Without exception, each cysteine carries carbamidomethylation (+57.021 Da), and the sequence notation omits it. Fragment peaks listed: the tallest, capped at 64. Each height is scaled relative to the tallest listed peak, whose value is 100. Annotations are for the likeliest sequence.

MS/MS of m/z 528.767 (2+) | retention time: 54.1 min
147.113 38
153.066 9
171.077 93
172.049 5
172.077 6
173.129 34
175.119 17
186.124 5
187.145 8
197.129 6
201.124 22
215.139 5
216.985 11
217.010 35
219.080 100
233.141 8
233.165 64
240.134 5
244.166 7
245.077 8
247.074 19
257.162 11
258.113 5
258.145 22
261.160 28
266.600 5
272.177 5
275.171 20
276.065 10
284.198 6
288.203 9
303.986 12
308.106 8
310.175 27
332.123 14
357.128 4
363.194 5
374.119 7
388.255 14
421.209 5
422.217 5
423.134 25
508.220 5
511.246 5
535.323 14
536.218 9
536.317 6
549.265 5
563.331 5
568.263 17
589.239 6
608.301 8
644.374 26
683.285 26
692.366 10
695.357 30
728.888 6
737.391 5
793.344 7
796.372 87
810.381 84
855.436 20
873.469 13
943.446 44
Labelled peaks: {"y1 +K": 147.113, "y2 +Y": 310.175, "y4 +EE": 568.263, "y5 +D": 683.285, "y6 +I": 796.372, "y7 +F": 943.446, "b2 +IF": 261.160, "y3-H2O": 421.209, "a2": 233.165, "int. DEE": 374.119}
Proposed peptides:
1) IFIDEEYK [near certain, 99%]
Calculated mass: 1055.5175 Da; Protein: Ribonuclease L (RNASEL, A5H027); Organism: Bos taurus; Measured neutral mass: 1055.519 Da; Residues whose order the peaks leave open: none
Further peaks fit a co-eluting peptide: DMDCFLQK/2 at m/z 528.73, with b2 247.074, y2 275.171, y3 388.255, y4 535.323, y5 695.357, y6 810.381

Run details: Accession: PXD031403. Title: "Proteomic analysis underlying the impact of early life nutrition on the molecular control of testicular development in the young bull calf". Biological source: Bos taurus. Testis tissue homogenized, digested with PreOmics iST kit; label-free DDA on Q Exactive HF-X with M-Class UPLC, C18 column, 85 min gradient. Sample conditions: material: testes parenchyma. Protease used: trypsin. How were the ions fragmented? By HCD.